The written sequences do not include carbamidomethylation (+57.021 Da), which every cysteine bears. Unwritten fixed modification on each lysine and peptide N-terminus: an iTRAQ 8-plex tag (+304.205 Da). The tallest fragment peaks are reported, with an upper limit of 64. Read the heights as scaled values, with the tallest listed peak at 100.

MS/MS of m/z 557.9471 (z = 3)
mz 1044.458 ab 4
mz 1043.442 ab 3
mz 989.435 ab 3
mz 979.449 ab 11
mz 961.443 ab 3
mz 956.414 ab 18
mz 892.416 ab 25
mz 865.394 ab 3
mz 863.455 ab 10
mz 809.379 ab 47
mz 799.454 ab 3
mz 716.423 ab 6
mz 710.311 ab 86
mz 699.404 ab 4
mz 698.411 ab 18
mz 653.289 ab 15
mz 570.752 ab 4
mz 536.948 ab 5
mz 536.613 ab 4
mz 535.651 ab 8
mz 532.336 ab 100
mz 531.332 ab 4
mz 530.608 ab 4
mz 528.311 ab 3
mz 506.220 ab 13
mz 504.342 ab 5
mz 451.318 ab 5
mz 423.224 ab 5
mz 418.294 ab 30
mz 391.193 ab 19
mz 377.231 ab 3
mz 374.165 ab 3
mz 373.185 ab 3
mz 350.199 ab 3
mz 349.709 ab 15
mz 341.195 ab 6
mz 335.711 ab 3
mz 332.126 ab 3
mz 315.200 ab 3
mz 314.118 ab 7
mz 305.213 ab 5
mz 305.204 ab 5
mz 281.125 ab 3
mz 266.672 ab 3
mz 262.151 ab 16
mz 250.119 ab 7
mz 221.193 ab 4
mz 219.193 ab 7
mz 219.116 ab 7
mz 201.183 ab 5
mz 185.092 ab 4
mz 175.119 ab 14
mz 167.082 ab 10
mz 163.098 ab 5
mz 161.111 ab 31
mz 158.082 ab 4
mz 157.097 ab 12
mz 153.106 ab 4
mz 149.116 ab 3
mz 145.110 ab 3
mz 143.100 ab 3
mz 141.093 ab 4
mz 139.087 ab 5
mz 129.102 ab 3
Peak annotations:
mz,ion
129.102,int VG-CO
157.097,int VG
167.082,int PS-H2O
175.119,y1
185.092,int PS
262.151,y2
305.213,tag ion
314.118,int PSM(ox)-H2O
332.126,int PSM(ox)
373.185,y3-H2O
374.165,y3-NH3
391.193,y3
418.294,b1
504.342,a2
506.220,y4
532.336,b2
536.613,parent-CH4SO³⁺
536.948,parent-CH4SO³⁺ M+1
570.752,y10²⁺
653.289,y5
698.411,b4-H2O
699.404,b4-H2O M+1
710.311,y6
716.423,b4
799.454,b5-CH4SO
809.379,y7
863.455,b5
892.416,y8-CH4SO
956.414,y8
979.449,y9-CH4SO
1043.442,y9
Shortlist: {"LNPSM(ox)VGFDESR": 0.99}
Mods: oxidation on M5
Chemical formula: C64[13C]7H114N19[15N]O24S
Calculated mass: 1670.8241 Da
Bonds covered: 11 of 11
Precursor neutral mass: 1670.819 Da
Stretches of unproven order: none

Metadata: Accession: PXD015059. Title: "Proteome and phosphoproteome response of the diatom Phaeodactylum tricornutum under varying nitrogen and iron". Taxonomy: Phaeodactylum tricornutum. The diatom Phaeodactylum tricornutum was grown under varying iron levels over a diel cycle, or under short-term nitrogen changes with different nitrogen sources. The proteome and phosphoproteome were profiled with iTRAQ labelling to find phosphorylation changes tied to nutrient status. Conditions of this sample: material: cells; fraction: fraction 4. Acquired on LTQ Orbitrap Velos.